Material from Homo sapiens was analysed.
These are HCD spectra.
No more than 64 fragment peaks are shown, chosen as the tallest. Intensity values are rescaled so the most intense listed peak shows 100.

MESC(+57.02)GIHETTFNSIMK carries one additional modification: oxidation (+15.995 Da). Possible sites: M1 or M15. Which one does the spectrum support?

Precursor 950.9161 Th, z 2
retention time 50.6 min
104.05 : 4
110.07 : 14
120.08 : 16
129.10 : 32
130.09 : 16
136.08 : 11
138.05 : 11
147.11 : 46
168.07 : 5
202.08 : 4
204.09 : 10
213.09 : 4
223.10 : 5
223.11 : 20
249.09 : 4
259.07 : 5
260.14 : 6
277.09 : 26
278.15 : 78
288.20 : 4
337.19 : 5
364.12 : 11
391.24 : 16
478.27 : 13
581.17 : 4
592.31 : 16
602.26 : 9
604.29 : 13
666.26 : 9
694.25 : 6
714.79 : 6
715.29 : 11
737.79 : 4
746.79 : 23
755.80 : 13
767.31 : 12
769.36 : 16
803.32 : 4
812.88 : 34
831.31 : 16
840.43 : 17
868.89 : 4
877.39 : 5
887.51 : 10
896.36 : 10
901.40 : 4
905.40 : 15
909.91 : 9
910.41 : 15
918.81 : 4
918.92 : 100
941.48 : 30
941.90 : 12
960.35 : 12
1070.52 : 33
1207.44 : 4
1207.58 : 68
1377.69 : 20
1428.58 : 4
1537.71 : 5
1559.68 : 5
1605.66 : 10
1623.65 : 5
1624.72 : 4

What is seen for y(2)+ at 278.15, y(14)++ at 812.88 and y(10)+ at 1207.58 fits M1 and does not fit M15. The modification lies on M1, hence M(+15.99)ESC(+57.02)GIHETTFNSIMK.

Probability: 99%
Labelled peaks: 104.05: imm(M), 110.07: imm(H), 120.08: imm(F), 129.10: y(1)-H2O+, 130.09: y(1)-NH3+, 147.11: y(1)+, 202.08: NS internal, 213.09: b(2)-CH4SO+, 249.09: a(2)+, 259.07: b(2)-H2O+, 260.14: y(2)-H2O+, 277.09: b(2)+, 278.15: y(2)+, 364.12: b(3)+, 391.24: y(3)+, 478.27: y(4)+, 581.17: b(5)+, 592.31: y(5)+, 604.29: y(10)++, 666.26: a(6)+, 694.25: b(6)+, 746.79: b(13)-H2O++, 755.80: b(13)++, 767.31: b(7)-CH4SO+, 769.36: y(13)++, 803.32: a(7)+, 812.88: y(14)++, 831.31: b(7)+, 840.43: y(7)+, 868.89: y(15)-NH3++, 877.39: y(15)++, 896.36: b(8)-CH4SO+, 918.92: precursor-CH4SO++, 941.48: y(8)+, 941.90: precursor-H2O++, 960.35: b(8)+, 1070.52: y(9)+, 1207.58: y(10)+, 1377.69: y(12)+, 1537.71: y(13)+, 1559.68: b(14)-CH4SO+, 1605.66: b(14)-H2O+, 1624.72: y(14)+